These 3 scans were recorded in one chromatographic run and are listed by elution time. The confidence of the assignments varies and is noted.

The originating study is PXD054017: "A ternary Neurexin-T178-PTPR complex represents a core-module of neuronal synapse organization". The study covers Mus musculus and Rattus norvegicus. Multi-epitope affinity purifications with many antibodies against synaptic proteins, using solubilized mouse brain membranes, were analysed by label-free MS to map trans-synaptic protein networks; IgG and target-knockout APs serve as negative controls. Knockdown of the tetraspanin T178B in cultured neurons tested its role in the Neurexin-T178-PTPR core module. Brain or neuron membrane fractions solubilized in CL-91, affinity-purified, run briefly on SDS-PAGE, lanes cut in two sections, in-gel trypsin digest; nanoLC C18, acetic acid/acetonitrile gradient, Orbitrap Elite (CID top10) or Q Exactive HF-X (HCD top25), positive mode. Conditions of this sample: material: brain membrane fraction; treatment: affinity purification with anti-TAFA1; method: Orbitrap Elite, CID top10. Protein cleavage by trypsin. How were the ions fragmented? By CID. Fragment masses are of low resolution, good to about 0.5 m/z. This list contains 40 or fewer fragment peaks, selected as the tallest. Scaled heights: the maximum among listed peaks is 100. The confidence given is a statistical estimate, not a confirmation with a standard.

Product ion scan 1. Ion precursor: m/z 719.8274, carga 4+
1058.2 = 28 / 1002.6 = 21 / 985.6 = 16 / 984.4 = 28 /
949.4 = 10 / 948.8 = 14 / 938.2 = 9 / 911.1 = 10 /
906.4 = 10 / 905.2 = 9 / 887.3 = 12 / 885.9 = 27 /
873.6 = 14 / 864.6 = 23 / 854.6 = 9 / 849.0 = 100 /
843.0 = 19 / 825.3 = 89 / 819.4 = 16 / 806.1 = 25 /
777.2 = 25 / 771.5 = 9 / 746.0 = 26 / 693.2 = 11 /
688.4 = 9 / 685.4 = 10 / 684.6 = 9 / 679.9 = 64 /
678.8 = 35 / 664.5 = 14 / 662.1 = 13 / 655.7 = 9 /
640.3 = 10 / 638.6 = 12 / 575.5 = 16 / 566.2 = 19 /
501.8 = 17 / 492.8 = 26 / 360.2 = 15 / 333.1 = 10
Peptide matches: {"M[Oxidation]GQAGSTISNSHAQPFD[Dehydrated]FPDDSQNAKK": "20%", "M[Oxidation]GQAGSTISNS[Dehydrated]HAQPFDFPDDSQNAKK": "15%", "M[Oxidation]GQAGSTIS[Dehydrated]NSHAQPFDFPDDSQNAKK": "15%", "M[Oxidation]GQAGSTISNSHAQPFDFPDDS[Dehydrated]QNAKK": "10%"}
Same sequence; the site is what is uncertain.
Assignments for the first candidate: 333.1: b3, 501.8: y9(2+), 575.5: y10(2+), 746.0: y13(2+), 777.2: y21(3+), 825.3: y23(3+), 849.0: y24(3+), 864.6: b17(2+), 938.2: b18(2+), 984.4: y9-H2O, 985.6: y9-H2O isotope, 1002.6: y9, 1058.2: y19(2+)

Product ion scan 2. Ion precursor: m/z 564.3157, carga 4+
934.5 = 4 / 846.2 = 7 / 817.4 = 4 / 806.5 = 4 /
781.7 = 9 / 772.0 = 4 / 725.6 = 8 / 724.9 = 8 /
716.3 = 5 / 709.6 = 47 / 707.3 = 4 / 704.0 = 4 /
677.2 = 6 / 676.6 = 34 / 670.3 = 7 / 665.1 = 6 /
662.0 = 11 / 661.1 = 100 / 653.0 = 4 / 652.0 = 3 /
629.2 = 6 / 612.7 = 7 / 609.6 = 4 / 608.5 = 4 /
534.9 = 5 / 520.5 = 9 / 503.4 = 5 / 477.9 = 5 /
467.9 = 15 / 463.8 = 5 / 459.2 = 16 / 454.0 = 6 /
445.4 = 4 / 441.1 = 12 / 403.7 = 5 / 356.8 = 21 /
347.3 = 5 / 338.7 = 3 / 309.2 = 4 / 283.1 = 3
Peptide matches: {"KVAAGHELQPLAIVDQRPS[Dehydrated]SR": "40%", "KVAAGHELQPLAIVDQRPSS[Dehydrated]R": "40%"}
Same sequence; the site is what is uncertain.
Assignments for the first candidate: 356.8: y6(2+), 441.1: y12(3+), 467.9: b9(2+), 520.5: y9(2+), 608.5: b12(2+), 661.1: y12(2+), 676.6: y19(3+), 709.6: y20(3+), 724.9: y13(2+), 772.0: b15(2+), 781.7: y14(2+), 806.5: b8, 846.2: y15(2+), 934.5: b9

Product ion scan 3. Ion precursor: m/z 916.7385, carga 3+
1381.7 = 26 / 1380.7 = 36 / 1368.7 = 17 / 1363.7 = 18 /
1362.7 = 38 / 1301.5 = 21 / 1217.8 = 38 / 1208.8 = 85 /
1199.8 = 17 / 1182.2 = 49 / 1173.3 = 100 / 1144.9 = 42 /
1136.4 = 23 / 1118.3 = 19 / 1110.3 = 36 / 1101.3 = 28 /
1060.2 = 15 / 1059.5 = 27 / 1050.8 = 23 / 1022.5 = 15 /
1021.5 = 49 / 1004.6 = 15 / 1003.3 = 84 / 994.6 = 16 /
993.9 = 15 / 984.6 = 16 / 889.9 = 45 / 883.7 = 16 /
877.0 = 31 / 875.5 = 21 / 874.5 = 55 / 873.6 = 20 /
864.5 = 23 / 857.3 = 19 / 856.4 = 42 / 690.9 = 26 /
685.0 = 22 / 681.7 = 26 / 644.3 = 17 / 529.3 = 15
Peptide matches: unidentified